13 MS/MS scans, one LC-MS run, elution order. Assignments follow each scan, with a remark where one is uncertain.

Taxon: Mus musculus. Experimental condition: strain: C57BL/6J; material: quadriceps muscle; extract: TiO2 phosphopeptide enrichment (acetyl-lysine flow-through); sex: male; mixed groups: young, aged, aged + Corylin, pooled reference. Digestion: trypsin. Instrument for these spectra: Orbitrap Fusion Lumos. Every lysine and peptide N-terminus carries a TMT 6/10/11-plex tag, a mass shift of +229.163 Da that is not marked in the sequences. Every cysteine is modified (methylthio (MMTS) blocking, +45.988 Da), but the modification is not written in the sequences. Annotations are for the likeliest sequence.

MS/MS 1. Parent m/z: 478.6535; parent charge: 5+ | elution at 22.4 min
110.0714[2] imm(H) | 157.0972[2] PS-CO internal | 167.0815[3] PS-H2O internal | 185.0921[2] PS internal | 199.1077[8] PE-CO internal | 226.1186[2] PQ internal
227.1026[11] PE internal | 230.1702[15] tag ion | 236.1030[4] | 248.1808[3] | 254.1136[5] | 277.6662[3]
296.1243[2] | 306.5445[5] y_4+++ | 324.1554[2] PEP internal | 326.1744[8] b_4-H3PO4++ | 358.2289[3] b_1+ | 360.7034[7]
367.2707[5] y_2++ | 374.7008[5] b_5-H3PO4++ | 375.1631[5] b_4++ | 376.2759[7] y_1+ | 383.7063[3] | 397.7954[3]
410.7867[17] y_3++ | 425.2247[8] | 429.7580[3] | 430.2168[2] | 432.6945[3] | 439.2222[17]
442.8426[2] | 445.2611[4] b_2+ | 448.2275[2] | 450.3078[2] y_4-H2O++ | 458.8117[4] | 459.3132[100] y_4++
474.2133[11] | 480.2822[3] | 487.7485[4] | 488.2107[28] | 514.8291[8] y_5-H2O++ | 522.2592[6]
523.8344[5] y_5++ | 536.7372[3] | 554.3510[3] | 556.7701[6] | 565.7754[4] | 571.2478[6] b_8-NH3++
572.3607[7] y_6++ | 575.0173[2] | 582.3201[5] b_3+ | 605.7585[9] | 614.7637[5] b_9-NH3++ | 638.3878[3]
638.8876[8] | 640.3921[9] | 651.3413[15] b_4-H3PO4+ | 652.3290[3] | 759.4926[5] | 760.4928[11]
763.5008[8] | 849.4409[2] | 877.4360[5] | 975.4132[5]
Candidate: QSHS[+79.9663]PQPSSPEPSKK isolated at M+1
Assignment confidence: 65%
Competing matches: QSHSPQPSS[+79.9663]PEPSKK isolated at M+1, probability 15%; QSHSPQ[+0.9840]PS[+79.9663]SPEPSKK, probability 10%
Neutral mass: 2388.231 Da (M+1 peak)

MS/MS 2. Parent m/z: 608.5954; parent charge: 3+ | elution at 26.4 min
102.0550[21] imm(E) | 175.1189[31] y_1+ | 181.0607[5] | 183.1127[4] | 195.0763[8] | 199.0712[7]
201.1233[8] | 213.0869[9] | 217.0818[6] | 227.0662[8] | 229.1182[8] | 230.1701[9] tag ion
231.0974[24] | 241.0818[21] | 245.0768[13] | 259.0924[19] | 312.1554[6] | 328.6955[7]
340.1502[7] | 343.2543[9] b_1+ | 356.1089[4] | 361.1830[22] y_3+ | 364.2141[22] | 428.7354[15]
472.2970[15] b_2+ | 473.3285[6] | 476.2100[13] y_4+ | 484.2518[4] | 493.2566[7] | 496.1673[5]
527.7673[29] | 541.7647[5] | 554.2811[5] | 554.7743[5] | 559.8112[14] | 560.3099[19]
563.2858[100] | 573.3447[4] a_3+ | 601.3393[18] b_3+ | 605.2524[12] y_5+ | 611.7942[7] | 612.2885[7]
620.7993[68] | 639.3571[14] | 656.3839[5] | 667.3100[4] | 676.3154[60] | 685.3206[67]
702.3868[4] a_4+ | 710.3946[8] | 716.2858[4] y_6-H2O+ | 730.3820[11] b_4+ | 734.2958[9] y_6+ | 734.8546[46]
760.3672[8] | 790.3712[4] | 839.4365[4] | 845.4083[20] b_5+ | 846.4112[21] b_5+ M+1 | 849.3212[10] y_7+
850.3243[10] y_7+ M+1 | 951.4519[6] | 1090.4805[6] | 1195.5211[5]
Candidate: LEEEDEDEEDGER isolated at M+1
Assignment confidence: 99%
Backbone bonds with an ion: 11 of 12
Neutral mass: 1822.764 Da (M+1 peak)

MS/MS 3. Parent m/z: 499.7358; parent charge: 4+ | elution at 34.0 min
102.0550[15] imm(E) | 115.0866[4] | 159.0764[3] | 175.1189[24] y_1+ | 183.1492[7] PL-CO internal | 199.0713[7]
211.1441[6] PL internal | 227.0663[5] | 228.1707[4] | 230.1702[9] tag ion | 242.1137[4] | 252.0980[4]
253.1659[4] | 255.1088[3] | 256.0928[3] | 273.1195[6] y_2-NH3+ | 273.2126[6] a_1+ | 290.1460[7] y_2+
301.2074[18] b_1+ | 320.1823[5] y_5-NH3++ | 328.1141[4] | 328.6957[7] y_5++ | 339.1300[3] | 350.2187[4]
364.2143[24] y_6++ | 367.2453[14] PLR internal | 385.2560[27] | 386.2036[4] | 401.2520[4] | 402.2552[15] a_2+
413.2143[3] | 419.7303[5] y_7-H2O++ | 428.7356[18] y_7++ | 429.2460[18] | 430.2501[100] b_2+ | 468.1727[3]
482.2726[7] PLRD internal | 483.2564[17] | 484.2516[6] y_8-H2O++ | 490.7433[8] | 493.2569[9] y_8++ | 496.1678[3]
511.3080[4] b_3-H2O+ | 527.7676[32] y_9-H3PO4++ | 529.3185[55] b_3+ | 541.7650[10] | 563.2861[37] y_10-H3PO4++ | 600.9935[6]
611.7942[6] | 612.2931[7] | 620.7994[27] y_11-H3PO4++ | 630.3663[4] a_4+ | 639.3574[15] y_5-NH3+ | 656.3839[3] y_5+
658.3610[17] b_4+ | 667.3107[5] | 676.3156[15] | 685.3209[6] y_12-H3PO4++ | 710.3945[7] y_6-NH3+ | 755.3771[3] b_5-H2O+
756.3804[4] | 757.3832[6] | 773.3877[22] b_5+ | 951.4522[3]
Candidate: AEVEDAS[+79.9663]EEAPLRDR
Assignment confidence: 99%
Backbone bonds with an ion: 11 of 14
Neutral mass: 1994.914 Da

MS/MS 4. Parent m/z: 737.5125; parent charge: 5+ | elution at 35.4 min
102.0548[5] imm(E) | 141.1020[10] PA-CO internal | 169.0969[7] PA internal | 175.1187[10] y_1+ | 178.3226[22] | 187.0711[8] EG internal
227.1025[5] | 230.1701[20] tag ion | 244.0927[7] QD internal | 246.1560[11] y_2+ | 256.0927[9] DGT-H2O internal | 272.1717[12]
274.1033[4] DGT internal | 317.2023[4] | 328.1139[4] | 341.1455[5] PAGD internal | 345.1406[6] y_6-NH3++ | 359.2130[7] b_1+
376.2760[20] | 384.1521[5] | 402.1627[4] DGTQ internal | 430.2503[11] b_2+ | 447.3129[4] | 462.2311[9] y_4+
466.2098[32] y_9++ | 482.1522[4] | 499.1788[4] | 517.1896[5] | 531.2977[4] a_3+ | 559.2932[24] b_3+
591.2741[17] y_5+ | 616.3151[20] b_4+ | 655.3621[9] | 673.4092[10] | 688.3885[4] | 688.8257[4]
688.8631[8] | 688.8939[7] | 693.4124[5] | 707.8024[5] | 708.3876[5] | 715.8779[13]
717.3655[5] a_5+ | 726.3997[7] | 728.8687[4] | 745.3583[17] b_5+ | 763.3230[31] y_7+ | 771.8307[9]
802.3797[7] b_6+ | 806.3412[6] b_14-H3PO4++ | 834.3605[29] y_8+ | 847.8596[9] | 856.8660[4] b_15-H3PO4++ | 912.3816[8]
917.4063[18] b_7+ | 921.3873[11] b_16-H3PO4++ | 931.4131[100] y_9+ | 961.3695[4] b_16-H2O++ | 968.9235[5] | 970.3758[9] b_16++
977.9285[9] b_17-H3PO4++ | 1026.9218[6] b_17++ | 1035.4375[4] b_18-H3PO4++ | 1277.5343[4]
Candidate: EAEGEGN[+0.9840]T[+79.9663]GSDHQSTELDGTQDAIPAGDESEAR
Assignment confidence: 90%
Backbone bonds with an ion: 16 of 32
Neutral mass: 3682.526 Da

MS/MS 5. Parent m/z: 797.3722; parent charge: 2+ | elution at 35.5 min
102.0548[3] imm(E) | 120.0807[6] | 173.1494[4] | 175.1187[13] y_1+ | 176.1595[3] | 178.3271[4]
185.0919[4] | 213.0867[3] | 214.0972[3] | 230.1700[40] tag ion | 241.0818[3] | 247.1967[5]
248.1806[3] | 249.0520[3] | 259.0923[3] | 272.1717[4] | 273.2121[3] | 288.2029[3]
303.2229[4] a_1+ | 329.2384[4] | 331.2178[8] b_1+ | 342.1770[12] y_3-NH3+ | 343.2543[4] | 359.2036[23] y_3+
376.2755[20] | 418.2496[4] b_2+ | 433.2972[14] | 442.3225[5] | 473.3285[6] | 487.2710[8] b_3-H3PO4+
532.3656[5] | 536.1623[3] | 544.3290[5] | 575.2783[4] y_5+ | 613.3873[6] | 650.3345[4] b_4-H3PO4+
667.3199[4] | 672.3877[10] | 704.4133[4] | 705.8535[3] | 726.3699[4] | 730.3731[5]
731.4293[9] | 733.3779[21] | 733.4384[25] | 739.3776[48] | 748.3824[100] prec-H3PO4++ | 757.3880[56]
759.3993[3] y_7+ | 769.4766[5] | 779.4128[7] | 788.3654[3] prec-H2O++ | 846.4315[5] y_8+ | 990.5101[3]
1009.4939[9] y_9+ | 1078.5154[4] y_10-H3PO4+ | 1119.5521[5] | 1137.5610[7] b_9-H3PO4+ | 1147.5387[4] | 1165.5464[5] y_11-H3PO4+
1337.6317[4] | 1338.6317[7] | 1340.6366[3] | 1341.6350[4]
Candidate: TSS[+79.9663]YSALSEPSR
Assignment confidence: 98%
Backbone bonds with an ion: 8 of 11
Neutral mass: 1592.730 Da

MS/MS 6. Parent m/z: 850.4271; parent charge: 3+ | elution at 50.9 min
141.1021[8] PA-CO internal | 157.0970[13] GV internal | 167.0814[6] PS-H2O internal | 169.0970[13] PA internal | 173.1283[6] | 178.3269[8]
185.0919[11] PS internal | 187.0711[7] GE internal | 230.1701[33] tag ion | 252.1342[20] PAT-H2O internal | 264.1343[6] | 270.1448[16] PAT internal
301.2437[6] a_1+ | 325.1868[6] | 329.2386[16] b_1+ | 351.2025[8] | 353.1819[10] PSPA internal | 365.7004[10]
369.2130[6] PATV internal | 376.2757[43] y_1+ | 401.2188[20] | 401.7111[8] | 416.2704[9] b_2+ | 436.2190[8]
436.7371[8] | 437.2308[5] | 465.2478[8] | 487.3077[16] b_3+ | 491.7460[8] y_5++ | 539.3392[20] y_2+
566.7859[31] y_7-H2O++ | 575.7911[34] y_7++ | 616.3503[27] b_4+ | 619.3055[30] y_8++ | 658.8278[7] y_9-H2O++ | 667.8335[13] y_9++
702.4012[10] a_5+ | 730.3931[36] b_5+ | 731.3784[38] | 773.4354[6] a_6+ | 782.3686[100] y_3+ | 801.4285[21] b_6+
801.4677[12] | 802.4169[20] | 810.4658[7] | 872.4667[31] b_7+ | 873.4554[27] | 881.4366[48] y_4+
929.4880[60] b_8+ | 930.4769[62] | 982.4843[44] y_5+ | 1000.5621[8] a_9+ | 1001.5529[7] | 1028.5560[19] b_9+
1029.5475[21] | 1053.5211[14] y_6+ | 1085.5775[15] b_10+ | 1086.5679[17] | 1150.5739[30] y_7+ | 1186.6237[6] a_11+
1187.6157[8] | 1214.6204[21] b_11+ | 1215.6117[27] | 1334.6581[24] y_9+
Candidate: VSAENAAGVGEPSPATVY[+79.9663]YK isolated at M+1
Assignment confidence: 60%
Competing matches: VSAENAAGVGEPSPATVYY[+79.9663]K isolated at M+1, probability 40%
Neutral mass: 2548.259 Da (M+1 peak)

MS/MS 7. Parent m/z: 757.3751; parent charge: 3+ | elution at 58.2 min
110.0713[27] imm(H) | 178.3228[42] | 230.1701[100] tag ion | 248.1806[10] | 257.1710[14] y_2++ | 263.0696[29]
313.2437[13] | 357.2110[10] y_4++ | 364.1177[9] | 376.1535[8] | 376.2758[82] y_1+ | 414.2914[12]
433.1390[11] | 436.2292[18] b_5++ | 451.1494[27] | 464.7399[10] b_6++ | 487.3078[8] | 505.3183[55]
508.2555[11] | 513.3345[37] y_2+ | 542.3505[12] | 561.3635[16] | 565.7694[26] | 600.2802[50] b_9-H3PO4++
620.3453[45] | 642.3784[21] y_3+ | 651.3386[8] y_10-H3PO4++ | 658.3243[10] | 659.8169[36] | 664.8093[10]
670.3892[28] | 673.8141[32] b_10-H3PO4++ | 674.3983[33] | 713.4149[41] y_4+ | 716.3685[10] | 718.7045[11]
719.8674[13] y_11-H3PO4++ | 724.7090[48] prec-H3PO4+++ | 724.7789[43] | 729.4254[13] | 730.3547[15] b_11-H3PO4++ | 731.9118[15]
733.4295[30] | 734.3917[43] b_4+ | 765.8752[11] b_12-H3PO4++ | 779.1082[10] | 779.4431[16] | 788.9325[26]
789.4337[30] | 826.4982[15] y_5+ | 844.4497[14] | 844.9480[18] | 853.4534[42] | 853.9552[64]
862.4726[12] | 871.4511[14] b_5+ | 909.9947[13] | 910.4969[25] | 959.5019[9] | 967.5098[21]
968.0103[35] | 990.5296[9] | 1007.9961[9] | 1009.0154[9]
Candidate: FLQ[+0.9840]DHGS[+79.9663]DSFLAEHK
Assignment confidence: 90%
Backbone bonds with an ion: 8 of 14
Neutral mass: 2269.103 Da

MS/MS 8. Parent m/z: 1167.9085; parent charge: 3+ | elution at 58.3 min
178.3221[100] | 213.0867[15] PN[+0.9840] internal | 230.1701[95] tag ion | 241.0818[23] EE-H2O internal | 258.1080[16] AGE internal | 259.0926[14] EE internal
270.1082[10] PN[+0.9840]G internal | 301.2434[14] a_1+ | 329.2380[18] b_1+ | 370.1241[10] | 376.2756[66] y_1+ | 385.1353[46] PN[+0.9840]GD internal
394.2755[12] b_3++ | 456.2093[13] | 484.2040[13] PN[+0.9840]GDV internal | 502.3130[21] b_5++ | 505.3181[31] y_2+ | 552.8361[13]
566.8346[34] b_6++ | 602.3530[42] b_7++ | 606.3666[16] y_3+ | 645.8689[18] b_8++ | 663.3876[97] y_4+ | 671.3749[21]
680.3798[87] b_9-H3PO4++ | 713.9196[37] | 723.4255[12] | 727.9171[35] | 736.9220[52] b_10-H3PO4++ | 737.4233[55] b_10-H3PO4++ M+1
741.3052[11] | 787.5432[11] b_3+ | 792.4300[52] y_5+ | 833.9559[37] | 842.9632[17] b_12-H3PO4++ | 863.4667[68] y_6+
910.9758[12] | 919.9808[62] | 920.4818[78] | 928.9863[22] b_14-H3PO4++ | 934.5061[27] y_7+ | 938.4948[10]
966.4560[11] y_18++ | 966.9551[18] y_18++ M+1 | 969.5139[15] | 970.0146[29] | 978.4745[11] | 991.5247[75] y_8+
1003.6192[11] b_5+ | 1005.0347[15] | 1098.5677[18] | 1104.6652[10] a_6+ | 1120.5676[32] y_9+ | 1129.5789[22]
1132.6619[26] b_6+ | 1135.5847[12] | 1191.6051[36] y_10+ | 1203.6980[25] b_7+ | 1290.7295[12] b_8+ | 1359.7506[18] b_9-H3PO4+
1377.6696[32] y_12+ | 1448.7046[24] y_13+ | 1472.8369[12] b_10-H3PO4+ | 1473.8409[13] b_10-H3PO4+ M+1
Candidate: VTKSEEASS[+79.9663]LPN[+0.9840]GDVAGEAEGAAEGTEK
Assignment confidence: 90%
Backbone bonds with an ion: 19 of 27
Neutral mass: 3500.704 Da

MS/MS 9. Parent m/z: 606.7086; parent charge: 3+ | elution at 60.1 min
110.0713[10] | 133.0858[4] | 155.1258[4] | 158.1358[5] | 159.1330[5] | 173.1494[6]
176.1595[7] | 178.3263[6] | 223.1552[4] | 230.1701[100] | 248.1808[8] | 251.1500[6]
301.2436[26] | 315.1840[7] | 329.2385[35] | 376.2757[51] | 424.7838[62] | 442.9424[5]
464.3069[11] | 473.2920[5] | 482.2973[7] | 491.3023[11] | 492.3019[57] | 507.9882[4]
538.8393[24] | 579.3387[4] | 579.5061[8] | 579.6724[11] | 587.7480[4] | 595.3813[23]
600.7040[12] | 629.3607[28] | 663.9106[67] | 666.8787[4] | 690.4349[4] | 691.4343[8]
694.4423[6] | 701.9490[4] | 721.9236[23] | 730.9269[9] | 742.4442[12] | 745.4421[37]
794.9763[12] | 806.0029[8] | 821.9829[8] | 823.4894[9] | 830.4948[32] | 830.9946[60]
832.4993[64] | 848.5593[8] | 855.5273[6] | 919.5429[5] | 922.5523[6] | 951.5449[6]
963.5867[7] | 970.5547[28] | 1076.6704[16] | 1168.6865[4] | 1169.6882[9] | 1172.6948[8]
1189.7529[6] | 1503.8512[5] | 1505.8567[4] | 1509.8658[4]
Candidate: unidentified
Neutral mass: 1817.104 Da

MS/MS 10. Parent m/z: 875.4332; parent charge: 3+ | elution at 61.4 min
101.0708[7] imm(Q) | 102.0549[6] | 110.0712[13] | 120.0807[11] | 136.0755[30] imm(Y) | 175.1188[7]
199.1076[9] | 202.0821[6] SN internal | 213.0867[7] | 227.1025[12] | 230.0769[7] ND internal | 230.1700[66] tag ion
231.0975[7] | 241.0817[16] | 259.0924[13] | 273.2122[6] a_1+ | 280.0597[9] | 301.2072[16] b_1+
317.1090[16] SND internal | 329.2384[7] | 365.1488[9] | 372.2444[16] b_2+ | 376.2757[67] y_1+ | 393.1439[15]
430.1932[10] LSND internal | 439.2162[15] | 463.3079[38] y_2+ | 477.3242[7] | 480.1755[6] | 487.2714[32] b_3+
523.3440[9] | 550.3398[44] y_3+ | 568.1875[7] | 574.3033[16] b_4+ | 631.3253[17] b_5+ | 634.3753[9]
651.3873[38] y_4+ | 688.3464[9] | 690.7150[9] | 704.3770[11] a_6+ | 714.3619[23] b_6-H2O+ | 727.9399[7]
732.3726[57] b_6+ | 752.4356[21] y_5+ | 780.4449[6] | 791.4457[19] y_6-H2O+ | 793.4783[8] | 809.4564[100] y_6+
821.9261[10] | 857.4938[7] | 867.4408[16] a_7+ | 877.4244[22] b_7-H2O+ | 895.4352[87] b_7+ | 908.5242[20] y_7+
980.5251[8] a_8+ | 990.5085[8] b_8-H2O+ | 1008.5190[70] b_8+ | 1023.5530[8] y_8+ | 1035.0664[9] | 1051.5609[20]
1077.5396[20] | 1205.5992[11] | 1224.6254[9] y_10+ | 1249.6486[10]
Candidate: AADSGTYICQLSNDVGTTSSK isolated at M+2
Assignment confidence: 95%
Backbone bonds with an ion: 17 of 20
Neutral mass: 2623.278 Da (M+2 peak)

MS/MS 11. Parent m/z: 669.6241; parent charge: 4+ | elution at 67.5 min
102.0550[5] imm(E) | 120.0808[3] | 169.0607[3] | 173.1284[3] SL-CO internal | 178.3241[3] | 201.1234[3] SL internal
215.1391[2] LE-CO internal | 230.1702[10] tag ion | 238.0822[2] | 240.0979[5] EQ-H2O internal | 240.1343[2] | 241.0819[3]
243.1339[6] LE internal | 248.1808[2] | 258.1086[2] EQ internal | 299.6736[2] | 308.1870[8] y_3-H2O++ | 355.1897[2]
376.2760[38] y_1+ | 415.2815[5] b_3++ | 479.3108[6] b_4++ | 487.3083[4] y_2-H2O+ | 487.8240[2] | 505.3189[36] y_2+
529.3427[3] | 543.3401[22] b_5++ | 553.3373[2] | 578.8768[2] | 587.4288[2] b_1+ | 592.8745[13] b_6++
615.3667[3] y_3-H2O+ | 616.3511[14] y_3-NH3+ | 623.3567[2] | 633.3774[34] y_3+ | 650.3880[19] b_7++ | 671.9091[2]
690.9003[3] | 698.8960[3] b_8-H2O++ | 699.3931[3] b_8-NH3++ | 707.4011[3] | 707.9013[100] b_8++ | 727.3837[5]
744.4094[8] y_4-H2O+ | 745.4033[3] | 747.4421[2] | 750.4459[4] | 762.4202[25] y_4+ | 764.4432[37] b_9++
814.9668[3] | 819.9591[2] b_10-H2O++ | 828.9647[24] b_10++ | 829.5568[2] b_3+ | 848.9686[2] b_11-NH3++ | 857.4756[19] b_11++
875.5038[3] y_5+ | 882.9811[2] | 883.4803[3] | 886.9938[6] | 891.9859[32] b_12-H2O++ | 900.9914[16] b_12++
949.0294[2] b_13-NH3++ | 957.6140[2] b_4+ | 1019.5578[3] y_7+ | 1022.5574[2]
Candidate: KLEQQVDDLEGSLEQEK
Assignment confidence: 99%
Backbone bonds with an ion: 15 of 16
Neutral mass: 2674.467 Da

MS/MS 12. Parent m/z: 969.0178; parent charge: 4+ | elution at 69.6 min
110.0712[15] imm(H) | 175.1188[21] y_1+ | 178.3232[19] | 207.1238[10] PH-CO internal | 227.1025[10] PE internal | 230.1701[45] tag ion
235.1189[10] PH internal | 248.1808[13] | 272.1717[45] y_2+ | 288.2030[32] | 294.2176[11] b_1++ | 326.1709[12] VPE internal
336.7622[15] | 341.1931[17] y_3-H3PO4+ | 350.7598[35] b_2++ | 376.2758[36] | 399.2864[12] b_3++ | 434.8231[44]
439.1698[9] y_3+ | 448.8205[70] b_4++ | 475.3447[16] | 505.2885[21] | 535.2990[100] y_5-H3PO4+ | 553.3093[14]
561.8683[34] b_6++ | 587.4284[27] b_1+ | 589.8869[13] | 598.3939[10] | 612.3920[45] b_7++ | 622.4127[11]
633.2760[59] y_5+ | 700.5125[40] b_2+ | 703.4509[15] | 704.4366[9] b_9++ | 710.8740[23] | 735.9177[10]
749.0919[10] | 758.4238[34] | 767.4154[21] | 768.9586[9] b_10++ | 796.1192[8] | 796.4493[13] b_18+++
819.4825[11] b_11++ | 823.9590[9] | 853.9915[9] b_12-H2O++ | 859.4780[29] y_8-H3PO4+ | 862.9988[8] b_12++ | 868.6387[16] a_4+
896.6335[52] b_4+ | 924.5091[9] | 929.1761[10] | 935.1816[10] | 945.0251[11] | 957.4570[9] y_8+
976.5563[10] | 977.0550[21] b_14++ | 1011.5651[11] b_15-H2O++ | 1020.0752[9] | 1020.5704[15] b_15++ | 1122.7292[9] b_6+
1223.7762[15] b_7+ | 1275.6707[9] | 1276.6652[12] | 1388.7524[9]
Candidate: KIPVPETPSQ[+0.9840]TSLDSPHLLSQSLPLNPPS[+79.9663]PR isolated at M+1
Assignment confidence: 45%
Competing matches: KIPVPETPSQTSLDSPHLLSQ[+0.9840]SLPLNPPS[+79.9663]PR isolated at M+1, probability 40%
Neutral mass: 3872.042 Da (M+1 peak)

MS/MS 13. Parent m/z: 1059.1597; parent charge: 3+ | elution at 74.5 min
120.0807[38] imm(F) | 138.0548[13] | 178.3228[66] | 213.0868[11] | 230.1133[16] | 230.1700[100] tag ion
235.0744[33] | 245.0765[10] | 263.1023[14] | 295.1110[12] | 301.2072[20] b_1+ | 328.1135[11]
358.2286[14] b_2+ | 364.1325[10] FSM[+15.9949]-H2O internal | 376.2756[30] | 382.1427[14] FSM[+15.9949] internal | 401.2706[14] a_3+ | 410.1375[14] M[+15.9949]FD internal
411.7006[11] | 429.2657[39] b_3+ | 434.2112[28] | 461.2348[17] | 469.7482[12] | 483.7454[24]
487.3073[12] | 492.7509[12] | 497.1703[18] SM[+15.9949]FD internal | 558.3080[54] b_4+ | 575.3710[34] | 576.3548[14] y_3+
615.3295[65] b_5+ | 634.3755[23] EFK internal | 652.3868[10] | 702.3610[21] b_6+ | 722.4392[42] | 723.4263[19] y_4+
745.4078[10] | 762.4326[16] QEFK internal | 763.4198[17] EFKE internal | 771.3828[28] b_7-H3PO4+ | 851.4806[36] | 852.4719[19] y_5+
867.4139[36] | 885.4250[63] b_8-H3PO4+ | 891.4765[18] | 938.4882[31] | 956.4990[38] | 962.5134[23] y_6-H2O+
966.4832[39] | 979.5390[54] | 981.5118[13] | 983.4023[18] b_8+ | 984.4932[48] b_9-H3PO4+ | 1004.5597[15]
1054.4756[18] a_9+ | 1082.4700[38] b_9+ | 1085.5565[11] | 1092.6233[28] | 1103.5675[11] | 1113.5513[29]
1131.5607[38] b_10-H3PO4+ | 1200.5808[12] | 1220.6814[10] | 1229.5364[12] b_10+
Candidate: AGAEGSS[+79.9663]NVFSM[+15.9949]FDQTQIQEFKEA
Assignment confidence: 95%
Backbone bonds with an ion: 12 of 23
Neutral mass: 3174.457 Da